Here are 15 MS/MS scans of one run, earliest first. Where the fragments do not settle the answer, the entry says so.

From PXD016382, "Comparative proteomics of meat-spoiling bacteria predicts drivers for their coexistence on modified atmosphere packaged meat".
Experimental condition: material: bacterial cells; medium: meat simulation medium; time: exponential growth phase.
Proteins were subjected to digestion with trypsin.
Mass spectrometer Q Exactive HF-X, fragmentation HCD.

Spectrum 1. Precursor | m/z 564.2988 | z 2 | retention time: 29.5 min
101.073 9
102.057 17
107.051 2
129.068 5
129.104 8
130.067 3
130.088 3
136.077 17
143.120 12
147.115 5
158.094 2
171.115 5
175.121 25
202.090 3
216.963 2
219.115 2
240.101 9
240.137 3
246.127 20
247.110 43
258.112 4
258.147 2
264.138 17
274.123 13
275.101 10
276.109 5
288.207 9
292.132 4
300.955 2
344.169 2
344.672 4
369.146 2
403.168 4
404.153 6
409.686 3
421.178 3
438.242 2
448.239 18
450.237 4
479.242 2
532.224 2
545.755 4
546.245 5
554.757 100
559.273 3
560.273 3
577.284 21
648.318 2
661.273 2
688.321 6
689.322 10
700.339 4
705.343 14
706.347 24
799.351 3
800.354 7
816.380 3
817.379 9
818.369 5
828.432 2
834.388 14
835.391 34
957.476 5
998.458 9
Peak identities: 147.115 (y1) | 438.242 (y3) | 700.339 (y5) | 828.432 (y6) | 957.476 (y7) | 479.242 (y7++) | 171.115 (b2) | 129.104 (y1-H2O) | 130.088 (y1-NH3) | 258.147 (y2-NH3) | 143.120 (a2) | 101.073 (imm. Q) | 102.057 (imm. E) | 136.077 (imm. Y)
Peptide call: AVEKFDYQK
How sure: firm
PTMs: none
Molecular formula: C52H78N12O16
Bonds covered: 5 of 8
Order not fixed by the main ion series: A1-V2, F5-D6, Y7-Q8
Further peaks fit a co-eluting peptide: QYEQEC(cam)LR/2 at m/z 563.26, with 175.121 (y1) | 288.207 (y2) | 292.132 (b2) | 421.178 (b3) | 448.239 (y3) | 577.284 (y4) | 705.343 (y5) | 834.388 (y6)

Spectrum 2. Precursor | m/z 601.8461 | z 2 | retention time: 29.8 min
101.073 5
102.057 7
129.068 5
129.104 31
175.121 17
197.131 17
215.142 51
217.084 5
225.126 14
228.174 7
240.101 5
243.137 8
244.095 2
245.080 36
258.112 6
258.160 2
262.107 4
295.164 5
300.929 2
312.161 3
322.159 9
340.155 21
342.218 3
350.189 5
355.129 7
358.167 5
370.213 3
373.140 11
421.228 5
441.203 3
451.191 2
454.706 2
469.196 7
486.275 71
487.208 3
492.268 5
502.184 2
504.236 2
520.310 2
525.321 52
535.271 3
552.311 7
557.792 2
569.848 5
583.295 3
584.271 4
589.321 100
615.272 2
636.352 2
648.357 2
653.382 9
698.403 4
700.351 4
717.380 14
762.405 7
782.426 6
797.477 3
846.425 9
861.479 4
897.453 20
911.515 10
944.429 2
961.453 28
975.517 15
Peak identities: 175.121 (y1) | 535.271 (y4) | 648.357 (y5) | 762.405 (y6) | 861.479 (y7) | 975.517 (y8) | 552.311 (y9++) | 228.174 (b2) | 342.218 (b3) | 698.403 (y6-CH4SO) | 797.477 (y7-CH4SO) | 911.515 (y8-CH4SO) | 520.310 (y9-CH4SO++) | 569.848 (prec-CH4SO++)
Peptide call: VKNVNIM(ox)NVR
How sure: good
PTMs: oxidation on M7
Molecular formula: C50H91N17O15S
Bonds covered: 7 of 9
Order not fixed by the main ion series: M7-V9
Further peaks fit a co-eluting peptide: EIDEQPAVM(ox)R/2 at m/z 602.30, with 243.137 (b2) | 322.159 (y2) | 358.167 (b3) | 421.228 (y3) | 487.208 (b4) | 492.268 (y4) | 589.321 (y5) | 615.272 (b5) | 717.380 (y6) | 846.425 (y7) | 961.453 (y8)

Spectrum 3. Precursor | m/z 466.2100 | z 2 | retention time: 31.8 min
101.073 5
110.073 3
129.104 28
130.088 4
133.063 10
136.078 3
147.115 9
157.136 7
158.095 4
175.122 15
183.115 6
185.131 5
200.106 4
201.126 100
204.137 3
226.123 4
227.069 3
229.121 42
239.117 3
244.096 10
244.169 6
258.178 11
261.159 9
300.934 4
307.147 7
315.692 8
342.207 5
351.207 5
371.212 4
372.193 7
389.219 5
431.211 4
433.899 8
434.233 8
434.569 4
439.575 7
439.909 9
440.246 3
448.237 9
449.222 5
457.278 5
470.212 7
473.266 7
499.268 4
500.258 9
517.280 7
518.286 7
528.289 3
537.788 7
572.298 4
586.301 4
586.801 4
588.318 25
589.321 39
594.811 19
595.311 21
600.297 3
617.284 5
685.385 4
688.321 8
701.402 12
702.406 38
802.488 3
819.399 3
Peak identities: 147.115 (y1) | 307.147 (y2) | 470.212 (y3) | 617.284 (y4) | 688.321 (y5) | 244.096 (b2) | 129.104 (y1-H2O) | 130.088 (y1-NH3) | 227.069 (b2-NH3) | 101.073 (imm. Q) | 136.078 (imm. Y)
Peptide call: DQAFYC(cam)K
How sure: good
PTMs: carbamidomethylation on C6
Molecular formula: C41H58N10O13S
Bonds covered: 5 of 6
Order not fixed by the main ion series: D1-Q2

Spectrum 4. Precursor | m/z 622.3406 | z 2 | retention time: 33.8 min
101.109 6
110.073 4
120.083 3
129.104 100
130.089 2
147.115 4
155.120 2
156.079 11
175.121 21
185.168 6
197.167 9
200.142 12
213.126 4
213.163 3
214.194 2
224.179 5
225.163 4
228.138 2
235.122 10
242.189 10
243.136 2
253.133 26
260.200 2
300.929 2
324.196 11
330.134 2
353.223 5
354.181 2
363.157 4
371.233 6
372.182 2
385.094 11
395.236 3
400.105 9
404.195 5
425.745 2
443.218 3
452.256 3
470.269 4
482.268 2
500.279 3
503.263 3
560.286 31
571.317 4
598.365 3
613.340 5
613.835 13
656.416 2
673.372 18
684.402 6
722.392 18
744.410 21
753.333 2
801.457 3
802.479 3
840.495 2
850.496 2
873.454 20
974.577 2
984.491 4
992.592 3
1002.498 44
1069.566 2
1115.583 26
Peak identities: 175.121 (y1) | 404.195 (y3) | 503.263 (y4) | 560.286 (y5) | 673.372 (y6) | 744.410 (y7) | 873.454 (y8) | 1002.498 (y9) | 1115.583 (y10) | 242.189 (b2) | 371.233 (b3) | 500.279 (b4) | 571.317 (b5) | 684.402 (b6) | 840.495 (b8) | 1069.566 (b10) | 984.491 (y9-H2O) | 224.179 (b2-H2O) | 225.163 (b2-NH3) | 353.223 (b3-H2O) | 482.268 (b4-H2O) | 101.109 (a1) | 214.194 (a2) | 613.340 (prec-H2O++) | 613.835 (prec-NH3++) | 243.136 (internal LE) | 330.134 (internal EEA) | 372.182 (internal LEE) | 443.218 (internal LEEA)
Peptide call: KLEEALGVNDR
How sure: good
PTMs: none
Molecular formula: C52H90N16O19
Bonds covered: 9 of 10
Order not fixed by the main ion series: N9-D10

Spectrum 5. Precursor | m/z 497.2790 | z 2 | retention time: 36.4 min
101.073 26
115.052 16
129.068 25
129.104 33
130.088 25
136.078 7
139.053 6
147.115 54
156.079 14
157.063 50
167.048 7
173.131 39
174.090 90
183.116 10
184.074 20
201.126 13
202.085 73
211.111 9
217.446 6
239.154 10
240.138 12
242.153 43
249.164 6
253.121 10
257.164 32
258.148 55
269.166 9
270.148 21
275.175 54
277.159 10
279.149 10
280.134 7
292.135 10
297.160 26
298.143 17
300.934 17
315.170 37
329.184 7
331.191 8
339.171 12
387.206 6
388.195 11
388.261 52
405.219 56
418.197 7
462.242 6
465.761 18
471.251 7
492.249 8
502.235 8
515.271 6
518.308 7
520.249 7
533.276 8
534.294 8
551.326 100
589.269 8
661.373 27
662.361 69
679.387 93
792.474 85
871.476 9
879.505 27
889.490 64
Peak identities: 147.115 (y1) | 275.175 (y2) | 388.261 (y3) | 551.326 (y4) | 679.387 (y5) | 792.474 (y6) | 879.505 (y7) | 202.085 (b2) | 315.170 (b3) | 129.104 (y1-H2O) | 130.088 (y1-NH3) | 257.164 (y2-H2O) | 258.148 (y2-NH3) | 534.294 (y4-NH3) | 662.361 (y5-NH3) | 184.074 (b2-H2O) | 297.160 (b3-H2O) | 298.143 (b3-NH3) | 589.269 (b5-NH3) | 174.090 (a2) | 173.131 (internal SL-CO) | 183.116 (internal SL-H2O) | 201.126 (internal SL) | 242.153 (internal LQ) | 249.164 (internal YL-CO) | 277.159 (internal YL) | 292.135 (internal QY) | 329.184 (internal SLQ) | 405.219 (internal LQY) | 492.249 (internal SLQY) | 518.308 (internal LQYL) | 533.276 (internal QYLQ) | 101.073 (imm. Q) | 136.078 (imm. Y)
Peptide call: NSLQYLQK
How sure: firm
PTMs: none
Molecular formula: C44H72N12O14
Bonds covered: 7 of 7
Order not fixed by the main ion series: none

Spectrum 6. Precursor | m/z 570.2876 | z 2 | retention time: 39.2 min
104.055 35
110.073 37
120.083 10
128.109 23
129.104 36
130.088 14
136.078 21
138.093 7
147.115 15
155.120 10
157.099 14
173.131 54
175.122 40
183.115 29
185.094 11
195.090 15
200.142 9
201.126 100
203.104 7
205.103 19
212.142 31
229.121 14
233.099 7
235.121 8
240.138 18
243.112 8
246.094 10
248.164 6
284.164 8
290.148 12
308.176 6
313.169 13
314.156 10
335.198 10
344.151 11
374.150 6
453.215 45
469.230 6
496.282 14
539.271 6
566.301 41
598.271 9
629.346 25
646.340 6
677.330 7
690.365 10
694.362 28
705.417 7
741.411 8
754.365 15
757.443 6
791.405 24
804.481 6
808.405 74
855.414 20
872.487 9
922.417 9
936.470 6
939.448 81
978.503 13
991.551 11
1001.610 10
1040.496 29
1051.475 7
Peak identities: 175.122 (y1) | 290.148 (y2) | 453.215 (y3) | 566.301 (y4) | 694.362 (y5) | 808.405 (y6) | 939.448 (y7) | 1040.496 (y8) | 201.126 (b2) | 677.330 (y5-NH3) | 922.417 (y7-NH3) | 183.115 (b2-H2O) | 314.156 (b3-H2O) | 173.131 (a2) | 205.103 (internal TM-CO) | 233.099 (internal TM) | 243.112 (internal NQ) | 246.094 (internal MN) | 104.055 (imm. M) | 136.078 (imm. Y)
Peptide call: VTMNQIYDR
How sure: firm
PTMs: none
Molecular formula: C48H78N14O16S
Bonds covered: 8 of 8
Order not fixed by the main ion series: none
Further peaks fit a co-eluting peptide: HGIQLGVVSTK/2 at m/z 569.84, with 147.115 (y1) | 195.090 (b2) | 248.164 (y2) | 308.176 (b3) | 335.198 (y3) | 705.417 (b7) | 804.481 (b8) | 1001.610 (y10)

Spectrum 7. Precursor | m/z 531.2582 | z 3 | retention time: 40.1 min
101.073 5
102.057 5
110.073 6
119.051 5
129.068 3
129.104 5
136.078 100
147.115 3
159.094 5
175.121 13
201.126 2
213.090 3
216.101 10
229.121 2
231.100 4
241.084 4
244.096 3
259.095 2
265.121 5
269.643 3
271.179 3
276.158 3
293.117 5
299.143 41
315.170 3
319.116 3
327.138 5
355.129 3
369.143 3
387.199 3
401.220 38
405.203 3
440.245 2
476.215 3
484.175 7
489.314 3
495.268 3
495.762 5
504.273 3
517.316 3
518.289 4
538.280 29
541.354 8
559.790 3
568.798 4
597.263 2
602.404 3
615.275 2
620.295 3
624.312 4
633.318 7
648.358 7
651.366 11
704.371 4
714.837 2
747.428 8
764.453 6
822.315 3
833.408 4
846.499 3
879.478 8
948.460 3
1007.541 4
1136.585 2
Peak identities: 175.121 (y1) | 401.220 (y3) | 538.280 (y4) | 269.643 (y4++) | 651.366 (y5) | 764.453 (y6) | 879.478 (y7) | 440.245 (y7++) | 1007.541 (y8) | 504.273 (y8++) | 1136.585 (y9) | 568.798 (y9++) | 633.318 (y10++) | 327.138 (b2) | 747.428 (y6-NH3) | 495.268 (y8-H2O++) | 495.762 (y8-NH3++) | 559.790 (y9-H2O++) | 624.312 (y10-H2O++) | 299.143 (a2) | 201.126 (internal DL-CO) | 229.121 (internal DL) | 231.100 (internal EE-CO) | 241.084 (internal EE-H2O) | 244.096 (internal QD) | 259.095 (internal EE) | 265.121 (internal YE-CO) | 293.117 (internal YE) | 101.073 (imm. Q) | 102.057 (imm. E) | 110.073 (imm. H) | 136.078 (imm. Y)
Peptide call: YYEEQDLIHPER
How sure: firm
PTMs: none
Molecular formula: C71H102N18O24
Bonds covered: 9 of 11
Order not fixed by the main ion series: P10-E11
Further peaks fit a co-eluting peptide: TNVVMLTQR/2 at m/z 531.30, with 216.101 (b2) | 315.170 (b3) | 517.316 (y4) | 648.358 (y5) | 846.499 (y7)

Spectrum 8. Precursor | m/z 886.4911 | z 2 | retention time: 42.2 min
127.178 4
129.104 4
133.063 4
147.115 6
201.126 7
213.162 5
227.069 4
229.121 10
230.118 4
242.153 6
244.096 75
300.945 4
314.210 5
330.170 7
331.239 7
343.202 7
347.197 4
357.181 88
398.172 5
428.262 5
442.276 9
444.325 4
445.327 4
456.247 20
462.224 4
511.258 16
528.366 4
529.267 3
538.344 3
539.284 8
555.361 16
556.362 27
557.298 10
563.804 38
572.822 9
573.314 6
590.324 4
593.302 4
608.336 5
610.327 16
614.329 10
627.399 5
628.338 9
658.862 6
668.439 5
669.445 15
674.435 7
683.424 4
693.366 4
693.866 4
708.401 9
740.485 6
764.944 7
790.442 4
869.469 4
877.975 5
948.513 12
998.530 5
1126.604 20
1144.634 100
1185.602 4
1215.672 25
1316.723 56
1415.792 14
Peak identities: 147.115 (y1) | 347.197 (y3) | 462.224 (y4) | 590.324 (y5) | 790.442 (y7) | 948.513 (y9) | 1144.634 (y11) | 572.822 (y11++) | 1215.672 (y12) | 608.336 (y12++) | 1316.723 (y13) | 658.862 (y13++) | 1415.792 (y14) | 708.401 (y14++) | 764.944 (y15++) | 244.096 (b2) | 357.181 (b3) | 456.247 (b4) | 557.298 (b5) | 628.338 (b6) | 129.104 (y1-H2O) | 330.170 (y3-NH3) | 227.069 (b2-NH3) | 539.284 (b5-H2O) | 610.327 (b6-H2O) | 877.975 (prec-NH3++) | 201.126 (internal VT) | 213.162 (internal LV) | 242.153 (internal QL) | 314.210 (internal LVT)
Peptide call: DQLVTAPVGTSLKDAEK
How sure: firm
PTMs: none
Molecular formula: C76H130N20O28
Bonds covered: 11 of 16
Order not fixed by the main ion series: D1-Q2, P7-V8, G9-T10, S11-L12, A15-E16

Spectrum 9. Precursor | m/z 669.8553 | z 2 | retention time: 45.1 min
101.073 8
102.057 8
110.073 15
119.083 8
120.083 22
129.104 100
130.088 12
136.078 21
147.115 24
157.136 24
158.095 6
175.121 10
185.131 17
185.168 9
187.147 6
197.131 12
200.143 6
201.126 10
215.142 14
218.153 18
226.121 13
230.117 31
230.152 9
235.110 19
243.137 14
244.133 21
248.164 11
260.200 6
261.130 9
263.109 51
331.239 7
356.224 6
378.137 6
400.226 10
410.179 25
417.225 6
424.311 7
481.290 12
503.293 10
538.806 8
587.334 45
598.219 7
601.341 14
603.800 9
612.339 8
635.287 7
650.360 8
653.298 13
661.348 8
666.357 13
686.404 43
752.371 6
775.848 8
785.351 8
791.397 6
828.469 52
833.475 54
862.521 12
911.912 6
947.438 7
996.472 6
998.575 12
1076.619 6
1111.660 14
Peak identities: 175.121 (y1) | 417.225 (y3) | 587.334 (y5) | 686.404 (y6) | 833.475 (y7) | 481.290 (y8++) | 538.806 (y9++) | 612.339 (y10++) | 263.109 (b2) | 378.137 (b3) | 653.298 (b5) | 752.371 (b6) | 158.095 (y1-NH3) | 635.287 (b5-H2O) | 235.110 (a2) | 101.073 (imm. Q) | 120.083 (imm. F)
Peptide call: DFDKFVGLQNR
How sure: firm
PTMs: none
Molecular formula: C60H91N17O18
Bonds covered: 8 of 10
Order not fixed by the main ion series: G7-L8, Q9-N10

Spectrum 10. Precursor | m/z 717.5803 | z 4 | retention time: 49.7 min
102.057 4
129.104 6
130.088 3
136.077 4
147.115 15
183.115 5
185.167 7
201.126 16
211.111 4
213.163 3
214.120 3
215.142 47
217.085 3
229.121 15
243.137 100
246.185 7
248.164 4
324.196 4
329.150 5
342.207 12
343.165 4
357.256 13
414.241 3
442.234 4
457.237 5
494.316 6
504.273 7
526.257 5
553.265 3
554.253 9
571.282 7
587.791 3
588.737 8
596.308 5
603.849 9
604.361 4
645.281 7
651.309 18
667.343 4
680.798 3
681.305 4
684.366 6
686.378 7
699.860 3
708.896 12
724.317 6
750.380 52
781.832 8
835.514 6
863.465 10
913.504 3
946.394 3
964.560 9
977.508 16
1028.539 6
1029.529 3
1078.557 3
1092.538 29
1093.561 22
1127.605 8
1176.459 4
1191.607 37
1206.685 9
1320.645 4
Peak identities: 1176.459 (y11) | 588.737 (y11++) | 645.281 (y12++) | 680.798 (y13++) | 724.317 (y14++) | 781.832 (y15++) | 946.394 (y18++) | 214.120 (b2) | 343.165 (b3) | 102.057 (imm. E) | 136.077 (imm. Y) | 681.305 (y13++ iso1)
Peptide call: VNENKDYLSELDSAIGDGDHGM(ox)NMAR
How sure: tentative
Not ruled out: VNENKDYLSELDSAIGDGDHGMNM(ox)AR (tentative)
Localization is not certain.
Further peaks fit a co-eluting peptide: IEVDNIVM(ox)EEVK/2 at m/z 717.37, with 147.115 (y1) | 243.137 (b2) | 246.185 (y2) | 342.207 (b3) | 457.237 (b4) | 504.273 (y4) | 571.282 (b5) | 651.309 (y5) | 684.366 (b6) | 750.380 (y6) | 863.465 (y7) | 977.508 (y8) | 1092.538 (y9) | 1191.607 (y10) | 1320.645 (y11)

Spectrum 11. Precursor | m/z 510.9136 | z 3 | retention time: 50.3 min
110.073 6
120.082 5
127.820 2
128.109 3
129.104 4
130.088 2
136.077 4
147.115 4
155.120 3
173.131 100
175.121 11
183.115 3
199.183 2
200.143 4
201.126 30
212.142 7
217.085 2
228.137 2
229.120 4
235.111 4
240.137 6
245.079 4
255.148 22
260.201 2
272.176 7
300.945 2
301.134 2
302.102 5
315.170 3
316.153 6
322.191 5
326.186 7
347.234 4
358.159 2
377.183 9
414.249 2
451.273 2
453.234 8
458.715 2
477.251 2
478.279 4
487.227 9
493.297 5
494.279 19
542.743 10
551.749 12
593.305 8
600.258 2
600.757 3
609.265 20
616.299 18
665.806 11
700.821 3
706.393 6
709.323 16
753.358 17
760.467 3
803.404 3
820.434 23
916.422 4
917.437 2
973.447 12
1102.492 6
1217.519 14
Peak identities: 175.121 (y1) | 322.191 (y2) | 453.234 (y3) | 616.299 (y4) | 753.358 (y5) | 377.183 (y5++) | 916.422 (y6) | 458.715 (y6++) | 973.447 (y7) | 487.227 (y7++) | 1102.492 (y8) | 551.749 (y8++) | 1217.519 (y9) | 609.265 (y9++) | 665.806 (y10++) | 709.323 (y11++) | 201.126 (b2) | 542.743 (y8-H2O++) | 600.258 (y9-H2O++) | 183.115 (b2-H2O) | 173.131 (a2) | 217.085 (internal DE-CO) | 229.120 (internal ID) | 245.079 (internal DE) | 301.134 (internal YH) | 302.102 (internal DEG) | 316.153 (internal SID) | 110.073 (imm. H) | 120.082 (imm. F) | 136.077 (imm. Y)
Peptide call: ISIDEGYHYMFR
How sure: firm
PTMs: none
Molecular formula: C70H99N17O20S
Bonds covered: 11 of 11
Order not fixed by the main ion series: none
Further peaks fit a co-eluting peptide: SLNIDMSLK/2 at m/z 510.78, with 147.115 (y1) | 260.201 (y2) | 315.170 (b3) | 347.234 (y3) | 478.279 (y4) | 593.305 (y5) | 706.393 (y6) | 820.434 (y7)

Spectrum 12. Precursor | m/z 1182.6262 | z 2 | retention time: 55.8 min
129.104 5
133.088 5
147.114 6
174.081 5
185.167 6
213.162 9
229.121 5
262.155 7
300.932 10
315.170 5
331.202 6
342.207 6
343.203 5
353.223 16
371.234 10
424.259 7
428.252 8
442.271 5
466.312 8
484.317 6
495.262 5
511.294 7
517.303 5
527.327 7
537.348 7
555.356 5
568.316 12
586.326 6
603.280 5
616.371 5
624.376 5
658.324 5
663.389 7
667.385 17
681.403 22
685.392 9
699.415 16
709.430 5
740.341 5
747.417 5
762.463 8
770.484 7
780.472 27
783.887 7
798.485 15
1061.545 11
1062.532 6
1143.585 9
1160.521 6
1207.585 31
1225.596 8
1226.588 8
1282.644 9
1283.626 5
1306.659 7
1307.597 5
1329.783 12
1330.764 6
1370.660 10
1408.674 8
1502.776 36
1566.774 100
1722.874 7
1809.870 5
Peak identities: 147.114 (y1) | 517.303 (y4) | 616.371 (y5) | 747.417 (y6) | 1207.585 (y10) | 1370.660 (y11) | 1566.774 (y13) | 783.887 (y13++) | 1722.874 (y15) | 1809.870 (y16) | 213.162 (b2) | 371.234 (b4) | 484.317 (b5) | 555.356 (b6) | 699.415 (b8) | 798.485 (b9) | 129.104 (y1-H2O) | 1143.585 (y10-CH4SO) | 1502.776 (y13-CH4SO) | 353.223 (b4-H2O) | 466.312 (b5-H2O) | 537.348 (b6-H2O) | 624.376 (b7-H2O) | 681.403 (b8-H2O) | 780.472 (b9-H2O) | 185.167 (a2) | 770.484 (a9) | 229.121 (internal VE) | 315.170 (internal ASGV) | 343.203 (internal GTIA)
Peptide call: LVGTIASGVPVYPM(ox)SEMVEQLK
How sure: good
PTMs: oxidation on M14
Molecular formula: C105H174N24O33S2
Bonds covered: 13 of 21
Order not fixed by the main ion series: L1-V2, G3-T4, P10-V11, P13-E16, E19-L21

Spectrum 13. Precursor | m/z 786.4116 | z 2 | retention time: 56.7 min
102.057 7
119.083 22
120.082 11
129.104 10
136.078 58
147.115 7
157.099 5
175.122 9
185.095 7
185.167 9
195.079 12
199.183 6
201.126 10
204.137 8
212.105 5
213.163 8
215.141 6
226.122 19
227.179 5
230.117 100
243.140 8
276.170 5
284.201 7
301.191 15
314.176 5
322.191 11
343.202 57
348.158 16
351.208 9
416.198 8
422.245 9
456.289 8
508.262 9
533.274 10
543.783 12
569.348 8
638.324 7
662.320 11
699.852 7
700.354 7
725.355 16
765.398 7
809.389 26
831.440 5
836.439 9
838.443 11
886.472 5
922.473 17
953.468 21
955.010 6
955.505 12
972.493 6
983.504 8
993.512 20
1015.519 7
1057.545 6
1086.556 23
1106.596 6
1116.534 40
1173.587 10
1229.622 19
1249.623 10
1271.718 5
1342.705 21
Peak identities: 147.115 (y1) | 204.137 (y2) | 351.208 (y3) | 422.245 (y4) | 638.324 (y6) | 725.355 (y7) | 838.443 (y8) | 953.468 (y9) | 1116.534 (y10) | 1229.622 (y11) | 1342.705 (y12) | 230.117 (b2) | 343.202 (b3) | 456.289 (b4) | 129.104 (y1-H2O) | 533.274 (y5-H2O) | 212.105 (b2-H2O) | 199.183 (internal LL-CO) | 201.126 (internal IS) | 227.179 (internal LL) | 348.158 (internal EAF) | 102.057 (imm. E) | 120.082 (imm. F) | 136.078 (imm. Y)
Peptide call: TQLLYDISSEAFGK
How sure: firm
PTMs: none
Molecular formula: C71H110N16O24
Bonds covered: 11 of 13
Order not fixed by the main ion series: T1-Q2, S9-E10

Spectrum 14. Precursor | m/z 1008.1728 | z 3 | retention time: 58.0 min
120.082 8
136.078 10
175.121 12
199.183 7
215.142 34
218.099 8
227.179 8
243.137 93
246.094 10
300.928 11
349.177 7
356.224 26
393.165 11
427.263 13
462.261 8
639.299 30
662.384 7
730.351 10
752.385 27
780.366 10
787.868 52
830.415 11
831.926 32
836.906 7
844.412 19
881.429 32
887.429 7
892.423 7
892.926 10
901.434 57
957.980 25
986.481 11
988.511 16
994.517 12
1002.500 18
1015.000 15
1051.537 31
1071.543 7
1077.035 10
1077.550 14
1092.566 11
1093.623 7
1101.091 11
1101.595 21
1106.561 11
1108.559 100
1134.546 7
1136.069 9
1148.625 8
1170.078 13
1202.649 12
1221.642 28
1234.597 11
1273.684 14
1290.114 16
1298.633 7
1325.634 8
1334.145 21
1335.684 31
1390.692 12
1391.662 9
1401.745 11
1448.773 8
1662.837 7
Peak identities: 175.121 (y1) | 639.299 (y5) | 752.385 (y6) | 881.429 (y7) | 994.517 (y8) | 1051.537 (y9) | 1108.559 (y10) | 1221.642 (y11) | 1335.684 (y12) | 1448.773 (y13) | 1077.035 (y19++) | 1134.546 (y20++) | 1170.078 (y21++) | 1234.597 (y22++) | 1298.633 (y23++) | 1334.145 (y24++) | 1390.692 (y25++) | 243.137 (b2) | 356.224 (b3) | 427.263 (b4) | 1106.561 (b10) | 730.351 (b13++) | 787.868 (b14++) | 844.412 (b15++) | 901.434 (b16++) | 957.980 (b17++) | 986.481 (b18++) | 1015.000 (b19++) | 1071.543 (b20++) | 1136.069 (b21++) | 1290.114 (y23-NH3++) | 1325.634 (y24-NH3++) | 892.423 (b16-H2O++) | 892.926 (b16-NH3++) | 215.142 (a2) | 1002.500 (prec-NH3+++) | 120.082 (imm. F)
Peptide call: IEIAQEADHVHTDDINLGGLELGMFER
How sure: firm
PTMs: none
Molecular formula: C130H204N36O45S
Bonds covered: 19 of 26
Order not fixed by the main ion series: I1-E2, H9-V10, H11-D13, G23-E26

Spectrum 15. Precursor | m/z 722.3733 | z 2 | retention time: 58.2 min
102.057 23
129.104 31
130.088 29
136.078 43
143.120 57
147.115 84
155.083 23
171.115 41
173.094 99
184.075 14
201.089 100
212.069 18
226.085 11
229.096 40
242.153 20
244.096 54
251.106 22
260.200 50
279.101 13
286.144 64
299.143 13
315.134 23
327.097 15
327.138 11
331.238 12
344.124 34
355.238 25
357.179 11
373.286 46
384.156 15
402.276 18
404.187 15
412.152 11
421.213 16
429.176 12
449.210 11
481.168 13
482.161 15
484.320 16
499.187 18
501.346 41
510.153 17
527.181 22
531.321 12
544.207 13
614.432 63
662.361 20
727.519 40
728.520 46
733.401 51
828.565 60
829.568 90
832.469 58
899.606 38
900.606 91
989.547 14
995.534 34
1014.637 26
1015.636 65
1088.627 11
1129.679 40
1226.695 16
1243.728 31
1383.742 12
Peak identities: 147.115 (y1) | 260.200 (y2) | 331.238 (y3) | 402.276 (y4) | 531.321 (y5) | 662.361 (y6) | 733.401 (y7) | 832.469 (y8) | 995.534 (y9) | 171.115 (b2) | 286.144 (b3) | 449.210 (b4) | 129.104 (y1-H2O) | 130.088 (y1-NH3) | 143.120 (a2) | 421.213 (a4) | 102.057 (imm. E) | 136.078 (imm. Y)
Peptide call: GLDYYVAMEAALK
How sure: firm
PTMs: none
Molecular formula: C66H102N14O20S
Bonds covered: 11 of 12
Order not fixed by the main ion series: G1-L2
Further peaks fit a co-eluting peptide: AENNDATILQLLK/2 at m/z 721.91, with 201.089 (b2) | 315.134 (b3) | 373.286 (y3) | 429.176 (b4) | 501.346 (y4) | 544.207 (b5) | 614.432 (y5) | 727.519 (y6) | 828.565 (y7) | 899.606 (y8) | 1014.637 (y9)